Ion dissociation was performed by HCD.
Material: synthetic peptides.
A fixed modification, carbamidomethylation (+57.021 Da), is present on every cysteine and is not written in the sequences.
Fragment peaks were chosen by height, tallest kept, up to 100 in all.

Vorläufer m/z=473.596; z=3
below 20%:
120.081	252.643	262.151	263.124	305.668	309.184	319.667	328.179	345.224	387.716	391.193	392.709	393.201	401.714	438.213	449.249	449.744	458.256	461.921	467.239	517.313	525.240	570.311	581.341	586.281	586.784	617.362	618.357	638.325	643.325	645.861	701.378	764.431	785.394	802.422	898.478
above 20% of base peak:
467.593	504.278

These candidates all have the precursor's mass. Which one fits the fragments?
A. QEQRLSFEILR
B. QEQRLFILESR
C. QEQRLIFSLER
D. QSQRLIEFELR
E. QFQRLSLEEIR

Result: B, QEQRLFILESR. The counts of b and y ions that match are 5 for A, 14 for B, 8 for C, 1 for D and 1 for E.

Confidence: confident
Ion assignments: 120.08 [imm. F] | 252.64 [y4 2+] | 262.15 [y2] | 263.12 [b4-NH3 2+] | 309.18 [y5 2+] | 319.67 [b5-NH3 2+] | 328.18 [b5 2+] | 391.19 [y3] | 392.71 [b6-H2O 2+] | 393.20 [b6-NH3 2+] | 401.71 [b6 2+] | 449.25 [b7-H2O 2+] | 449.74 [b7-NH3 2+] | 458.26 [b7 2+] | 467.59 [parent-H2O 3+] | 504.28 [y4] | 517.31 [y8 2+] | 525.24 [b4-NH3] | 570.31 [b9-H2O 2+] | 581.34 [y9 2+] | 617.36 [y5] | 638.33 [b5-NH3] | 645.86 [y10 2+] | 764.43 [y6] | 785.39 [b6-NH3] | 802.42 [b6] | 898.48 [b7-NH3]